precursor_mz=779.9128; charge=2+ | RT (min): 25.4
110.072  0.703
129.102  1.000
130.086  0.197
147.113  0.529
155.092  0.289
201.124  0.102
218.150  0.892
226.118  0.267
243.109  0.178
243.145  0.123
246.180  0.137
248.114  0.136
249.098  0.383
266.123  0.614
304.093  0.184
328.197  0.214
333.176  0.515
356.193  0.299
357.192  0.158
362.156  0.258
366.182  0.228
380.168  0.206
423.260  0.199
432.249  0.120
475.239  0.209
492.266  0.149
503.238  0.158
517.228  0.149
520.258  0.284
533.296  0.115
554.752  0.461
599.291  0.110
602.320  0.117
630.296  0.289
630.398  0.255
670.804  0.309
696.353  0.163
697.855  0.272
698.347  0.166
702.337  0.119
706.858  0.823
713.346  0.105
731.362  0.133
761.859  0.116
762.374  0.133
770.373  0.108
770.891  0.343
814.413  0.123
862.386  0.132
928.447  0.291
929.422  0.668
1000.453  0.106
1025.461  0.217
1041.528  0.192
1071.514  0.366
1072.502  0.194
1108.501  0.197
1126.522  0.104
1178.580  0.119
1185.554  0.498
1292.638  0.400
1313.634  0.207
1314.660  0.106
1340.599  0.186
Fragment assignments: 147.113 y1 | 246.180 y2 | 630.398 y6 | 630.296 b6 | 814.413 b8 | 929.422 b9 | 1000.453 b10 | 1071.514 b11 | 1185.554 b12 | 1313.634 b13 | 706.858 b14^2 | 129.102 y1-H2O | 130.086 y1-NH3 | 697.855 b14-H2O^2 | 698.347 b14-NH3^2
Peptide: ATDRADIADAANKVK
Certainty: very strong
Also possible: none in contention
Bonds covered: 8 of 14
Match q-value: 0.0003
Order not fixed by the main ion series: A1-D6, I7-A8

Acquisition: The specimen is from Maribacter sp. MAR_2009_72. Cells pelleted, bead-beating lysis, short SDS-PAGE run, in-gel trypsin digestion, C18 desalting; EASY-nLC 1200 with self-packed C18 column, 85 min gradient, Q Exactive HF data-dependent top 15 acquisition, label-free quantification. Sample details: strain: MAR_2009_72 (DSM 29384); material: cells; medium: HaHa_100V with 0.3 g/L casamino acids; treatment: galactose; dose: 2 g/L; time: harvest at OD600 0.25. Protease for the digest: trypsin. Instrument used: Q Exactive HF. Fragmentation used: HCD.